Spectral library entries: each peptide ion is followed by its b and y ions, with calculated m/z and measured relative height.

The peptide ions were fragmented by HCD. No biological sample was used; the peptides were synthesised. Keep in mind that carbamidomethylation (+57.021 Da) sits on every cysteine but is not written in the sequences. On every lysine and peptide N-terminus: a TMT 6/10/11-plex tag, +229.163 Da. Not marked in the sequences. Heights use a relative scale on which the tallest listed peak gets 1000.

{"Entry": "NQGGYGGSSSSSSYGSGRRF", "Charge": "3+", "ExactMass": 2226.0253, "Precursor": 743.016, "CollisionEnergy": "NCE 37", "peaks": [[239.648, 71, "y3(2+)"], [322.187, 161, "y2"], [344.213, 518, "b1"], [421.717, 161, "y7(2+)"], [465.233, 161, "y8(2+)"], [472.272, 393, "b2"], [529.293, 232, "b3"], [586.315, 804, "b4"], [595.781, 161, "y11(2+)"], [679.363, 232, "y6"], [739.835, 286, "y15(2+)"], [749.378, 804, "b5"], [806.399, 357, "b6"], [821.366, 161, "y16(2+)"], [849.877, 125, "y17(2+)"], [863.421, 714, "b7"], [878.388, 643, "y18(2+)"], [942.417, 357, "y19(2+)"], [950.453, 447, "b8"], [953.430, 179, "b18(2+)"], [1037.485, 1000, "b9"], [1103.523, 107, "y10"], [1124.517, 161, "b10"]]}

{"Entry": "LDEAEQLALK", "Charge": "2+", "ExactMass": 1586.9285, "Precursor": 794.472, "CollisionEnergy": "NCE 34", "peaks": [[343.254, 390, "b1"], [376.276, 1000, "y1"], [458.281, 860, "b2"], [489.360, 540, "y2"], [560.397, 590, "y3"], [587.324, 430, "b3"], [658.361, 270, "b4"], [673.481, 290, "y4"], [787.404, 420, "b5"], [801.540, 310, "y5"], [915.462, 430, "b6"], [930.582, 140, "y6"], [1001.619, 220, "y7"], [1028.546, 350, "b7"], [1099.583, 400, "b8"], [1130.662, 260, "y8"], [1212.667, 220, "b9"], [1245.689, 240, "y9"]]}

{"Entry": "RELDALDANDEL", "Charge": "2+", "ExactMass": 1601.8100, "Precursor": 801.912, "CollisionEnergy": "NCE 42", "peaks": [[132.102, 60, "y1"], [386.271, 80, "b1"], [464.277, 140, "b6(2+)"], [515.314, 50, "b2"], [521.790, 1000, "b7(2+)"], [557.309, 80, "b8(2+)"], [614.330, 80, "b9(2+)"], [628.398, 40, "b3"], [671.844, 150, "b10(2+)"], [736.365, 10, "b11(2+)"], [743.425, 360, "b4"], [814.462, 110, "b5"], [927.546, 60, "b6"], [1042.573, 200, "b7"], [1113.610, 20, "b8"], [1227.653, 10, "b9"], [1342.680, 20, "b10"]]}

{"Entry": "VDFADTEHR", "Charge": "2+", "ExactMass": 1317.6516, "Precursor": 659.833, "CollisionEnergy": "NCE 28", "peaks": [[175.119, 480, "y1"], [312.178, 1000, "y2"], [329.239, 190, "b1"], [441.220, 20, "y3"], [444.266, 440, "b2"], [542.268, 800, "y4"], [572.777, 50, "b8(2+)"], [591.334, 70, "b3"], [657.295, 30, "y5"], [662.371, 50, "b4"], [728.332, 40, "y6"], [777.398, 670, "b5"], [875.401, 230, "y7"], [878.446, 40, "b6"], [990.428, 130, "y8"], [1007.488, 390, "b7"], [1144.547, 130, "b8"]]}

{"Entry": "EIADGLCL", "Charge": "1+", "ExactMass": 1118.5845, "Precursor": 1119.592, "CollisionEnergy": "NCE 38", "peaks": [[292.133, 90, "y2"], [359.213, 1000, "b1"], [472.297, 470, "b2"], [543.334, 200, "b3"], [658.361, 710, "b4"], [715.382, 400, "b5"], [828.466, 120, "b6"], [988.497, 30, "b7"]]}

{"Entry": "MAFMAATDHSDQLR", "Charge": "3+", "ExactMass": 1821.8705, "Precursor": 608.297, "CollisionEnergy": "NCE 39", "peaks": [[175.119, 310, "y1"], [288.203, 60, "y2"], [361.211, 130, "b1"], [378.193, 310, "y6(2+)"], [416.262, 440, "y3"], [432.248, 400, "b2"], [435.707, 60, "y7(2+)"], [486.231, 90, "y8(2+)"], [521.749, 60, "y9(2+)"], [531.289, 180, "y4"], [579.316, 1000, "b3"], [603.286, 30, "b9(2+)"], [618.321, 670, "y5"], [704.315, 50, "b11(2+)"], [710.357, 730, "b4"], [755.379, 470, "y6"], [768.345, 30, "b12(2+)"], [781.394, 490, "b5"], [852.431, 200, "b6"], [870.406, 180, "y7"], [953.479, 40, "b7"], [971.454, 150, "y8"], [1042.491, 90, "y9"], [1068.506, 140, "b8"], [1113.528, 80, "y10"], [1244.569, 20, "y11"]]}

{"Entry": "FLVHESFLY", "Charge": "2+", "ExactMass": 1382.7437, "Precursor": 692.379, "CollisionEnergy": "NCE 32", "peaks": [[182.081, 20, "y1"], [295.165, 60, "y2"], [363.729, 320, "b4(2+)"], [377.239, 30, "b1"], [428.250, 540, "b5(2+)"], [471.766, 1000, "b6(2+)"], [490.323, 110, "b2"], [545.300, 290, "b7(2+)"], [589.391, 470, "b3"], [601.842, 120, "b8(2+)"], [726.450, 160, "b4"], [795.367, 20, "y6"], [855.493, 90, "b5"], [942.525, 60, "b6"], [1089.593, 30, "b7"]]}

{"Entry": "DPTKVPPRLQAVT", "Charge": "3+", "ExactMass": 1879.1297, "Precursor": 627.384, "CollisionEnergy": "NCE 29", "peaks": [[120.066, 70, "y1"], [219.134, 50, "y2"], [345.197, 1000, "b1"], [441.264, 30, "y8(2+)"], [450.781, 180, "b4(2+)"], [500.316, 660, "b5(2+)"], [669.427, 30, "y10(2+)"], [675.419, 20, "b8(2+)"], [768.477, 960, "y12(2+)"], [784.468, 20, "y7"], [795.990, 20, "b10(2+)"], [831.509, 70, "b11(2+)"], [881.043, 30, "b12(2+)"], [881.520, 210, "y8"], [980.589, 20, "y9"], [999.624, 20, "b5"]]}

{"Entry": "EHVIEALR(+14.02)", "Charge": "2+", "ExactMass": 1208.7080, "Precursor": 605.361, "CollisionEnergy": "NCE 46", "peaks": [[189.135, 1000, "y1"], [302.219, 40, "y2"], [354.716, 50, "b4(2+)"], [359.213, 470, "b1"], [373.256, 200, "y3"], [419.237, 70, "b5(2+)"], [496.272, 880, "b2"], [502.298, 50, "y4"], [595.340, 450, "b3"], [615.382, 100, "y5"], [708.424, 90, "b4"], [714.451, 80, "y6"], [837.467, 110, "b5"], [851.510, 60, "y7"], [908.504, 20, "b6"]]}